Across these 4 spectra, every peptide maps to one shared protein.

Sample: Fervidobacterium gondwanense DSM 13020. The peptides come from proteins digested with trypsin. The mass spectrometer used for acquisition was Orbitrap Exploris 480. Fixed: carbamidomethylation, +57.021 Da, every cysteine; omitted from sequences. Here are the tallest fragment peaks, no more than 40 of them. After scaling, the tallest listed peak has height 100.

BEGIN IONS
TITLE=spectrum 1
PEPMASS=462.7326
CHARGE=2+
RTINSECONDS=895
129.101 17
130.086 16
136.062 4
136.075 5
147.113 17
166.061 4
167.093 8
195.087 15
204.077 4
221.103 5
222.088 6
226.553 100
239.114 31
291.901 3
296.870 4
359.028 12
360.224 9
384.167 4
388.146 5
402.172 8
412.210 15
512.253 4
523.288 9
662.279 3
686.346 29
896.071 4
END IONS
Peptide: THYYGGVK, 99%
Peak labels: 147.113 y1; 360.224 y4; 523.288 y5; 686.346 y6; 412.210 y7^2; 239.114 b2; 129.101 y1-H2O; 130.086 y1-NH3; 221.103 b2-H2O; 384.167 b3-H2O; 136.075 imm Y

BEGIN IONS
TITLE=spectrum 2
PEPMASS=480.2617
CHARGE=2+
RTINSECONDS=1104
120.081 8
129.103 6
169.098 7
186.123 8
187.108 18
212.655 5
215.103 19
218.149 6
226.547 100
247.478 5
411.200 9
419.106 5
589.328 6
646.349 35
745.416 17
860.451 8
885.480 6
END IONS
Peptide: VDVGGGGTVAK, 99%
Peak labels: 218.149 y2; 589.328 y7; 646.349 y8; 745.416 y9; 860.451 y10; 215.103 b2; 129.103 y1-H2O; 187.108 a2

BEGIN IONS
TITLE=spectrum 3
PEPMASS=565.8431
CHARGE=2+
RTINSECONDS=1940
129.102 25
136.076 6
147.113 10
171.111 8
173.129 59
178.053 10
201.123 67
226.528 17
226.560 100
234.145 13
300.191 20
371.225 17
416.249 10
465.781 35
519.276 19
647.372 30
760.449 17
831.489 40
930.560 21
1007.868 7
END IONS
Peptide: SLVAIKGDISK, 99%
Peak labels: 147.113 y1; 234.145 y2; 519.276 y5; 647.372 y6; 760.449 y7; 831.489 y8; 416.249 y8^2; 930.560 y9; 465.781 y9^2; 201.123 b2; 300.191 b3; 371.225 b4; 129.102 y1-H2O; 173.129 a2; 171.111 int VA

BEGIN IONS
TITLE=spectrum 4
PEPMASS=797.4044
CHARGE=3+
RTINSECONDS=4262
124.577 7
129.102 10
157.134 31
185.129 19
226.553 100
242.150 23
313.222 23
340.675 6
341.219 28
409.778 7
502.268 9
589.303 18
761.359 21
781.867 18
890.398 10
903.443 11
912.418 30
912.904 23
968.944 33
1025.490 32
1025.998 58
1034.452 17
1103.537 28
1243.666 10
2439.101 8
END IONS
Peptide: ALGVILFDREEIGSEGDSGAQAR, 99%
Peak labels: 502.268 y5; 589.303 y6; 761.359 y8; 890.398 y9; 1034.452 y11; 912.418 y17^2; 968.944 y18^2; 1025.490 y19^2; 1103.537 y21^2; 185.129 b2; 242.150 b3; 341.219 b4; 1243.666 b11; 157.134 a2; 313.222 a4; 1025.998 y19^2 M+1

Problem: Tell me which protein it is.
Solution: M18 family aminopeptidase (SAMN02745226_00686, A0A1M7SBR1).

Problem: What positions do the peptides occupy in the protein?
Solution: SLVAIKGDISK (70-80), THYYGGVK (112-119), ALGVILFDREEIGSEGDSGAQAR (266-288), VDVGGGGTVAK (392-402).

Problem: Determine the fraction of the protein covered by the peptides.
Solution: 53 of the 447 residues, or 12%.